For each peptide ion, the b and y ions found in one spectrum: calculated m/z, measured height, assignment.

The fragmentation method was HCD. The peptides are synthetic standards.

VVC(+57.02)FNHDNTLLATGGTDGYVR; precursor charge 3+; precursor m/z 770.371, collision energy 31
175.119 327 y1
199.144 332 b2
274.187 72 y2
359.175 96 b3
384.188 13 y7^2+
436.690 30 b7^2+
437.251 75 y3
463.222 74 y9^2+
493.711 53 b8^2+
494.272 883 y4
498.741 13 y10^2+
544.235 326 b9^2+
555.283 19 y11^2+
600.777 55 b10^2+
609.299 254 y5
611.825 5 y12^2+
620.286 30 b5
657.319 67 b11^2+
692.838 9 b12^2+
710.347 247 y6
719.370 27 y14^2+
743.361 12 b13^2+
757.345 83 b6
767.368 376 y7
771.872 11 b14^2+
824.390 999 y8
845.413 5 y16^2+
850.907 9 b16^2+
872.372 165 b7
902.435 19 y17^2+
908.420 66 b17^2+
925.437 815 y9
986.415 122 b8
996.474 639 y10
1055.984 6 y19^2+
1067.997 7 b20^2+
1087.463 448 b9
1109.559 368 y11
1200.547 311 b10
1313.631 153 b11
1384.668 26 b12
1437.733 5 y14
1552.760 6 y15

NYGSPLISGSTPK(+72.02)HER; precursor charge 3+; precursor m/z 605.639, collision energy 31
175.119 779 y1
278.114 545 b2
304.162 238 y2
335.135 192 b3
369.698 167 y5^2+
422.167 61 b4
441.220 224 y3
492.249 171 y8^2+
535.765 170 y9^2+
592.307 229 y10^2+
641.337 104 y4
648.849 40 y11^2+
697.375 518 y12^2+
738.389 566 y5
769.402 348 y14^2+
839.437 157 y6
850.934 60 y15^2+
889.441 12 b9
926.469 105 y7
983.490 460 y8
1070.522 999 y9
1183.607 256 y10
1296.691 4 y11

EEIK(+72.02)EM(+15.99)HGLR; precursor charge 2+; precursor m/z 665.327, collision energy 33
175.119 473 y1
259.092 999 b2
288.203 150 y2
345.224 608 y3
372.177 92 b3
479.742 483 y7^2+
482.283 628 y4
536.284 495 y8^2+
572.293 63 b4
600.806 54 y9^2+
629.319 401 y5
758.361 953 y6
848.371 55 b6
958.477 845 y7
1071.562 361 y8

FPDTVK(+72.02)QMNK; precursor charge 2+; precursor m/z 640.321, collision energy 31
147.113 409 y1
245.128 186 b2
261.156 273 y2
360.155 138 b3
360.689 9 y5^2+
380.697 15 b6^2+
392.196 194 y3
410.223 11 y6^2+
444.727 48 b7^2+
461.203 173 b4
520.255 149 y4
560.271 99 b5
566.787 999 y9^2+
720.371 442 y5
760.388 95 b6
819.439 255 y6
888.446 60 b7
920.487 450 y7
1019.487 26 b8
1035.514 699 y8
1132.567 180 y9

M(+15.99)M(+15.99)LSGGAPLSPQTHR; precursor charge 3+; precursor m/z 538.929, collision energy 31
175.119 530 y1
207.116 59 y3^2+
295.078 130 b2
319.672 285 y5^2+
363.188 115 y6^2+
408.162 107 b3
413.226 125 y3
468.257 171 y8^2+
495.194 13 b4
503.775 17 y9^2+
541.284 93 y4
552.216 7 b5
604.313 160 y12^2+
609.237 145 b6
638.337 999 y5
660.855 38 y13^2+
680.274 476 b7
725.369 689 y6
777.327 14 b8
838.453 131 y7
935.506 112 y8

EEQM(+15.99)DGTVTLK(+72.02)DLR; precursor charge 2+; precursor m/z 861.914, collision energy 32
175.119 389 y1
259.092 313 b2
288.203 682 y2
387.151 206 b3
403.230 504 y3
534.186 50 b4
595.325 18 y10^2+
603.346 528 y4
649.213 47 b5
668.842 34 y11^2+
706.235 11 b6
716.430 311 y5
732.872 19 y12^2+
797.393 10 y13^2+
807.283 26 b7
817.478 999 y6
916.546 553 y7
1017.594 201 y8
1074.615 661 y9
1189.642 630 y10
1320.599 3 b11
1336.678 177 y11
1464.736 4 y12

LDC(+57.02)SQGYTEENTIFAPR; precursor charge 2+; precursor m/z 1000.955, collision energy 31
175.119 262 y1
229.118 194 b2
272.172 999 y2
343.209 651 y3
389.149 367 b3
476.181 121 b4
490.277 811 y4
603.361 182 y5
604.240 86 b5
661.261 124 b6
699.338 11 y12^2+
704.409 100 y6
763.368 118 y13^2+
806.884 29 y14^2+
818.452 178 y7
886.899 44 y15^2+
925.372 8 b8
944.413 40 y16^2+
947.495 254 y8
1054.415 26 b9
1076.537 314 y9
1177.585 798 y10
1340.648 235 y11
1397.670 738 y12
1398.548 3 b12
1525.728 184 y13
1612.760 61 y14
1772.791 3 y15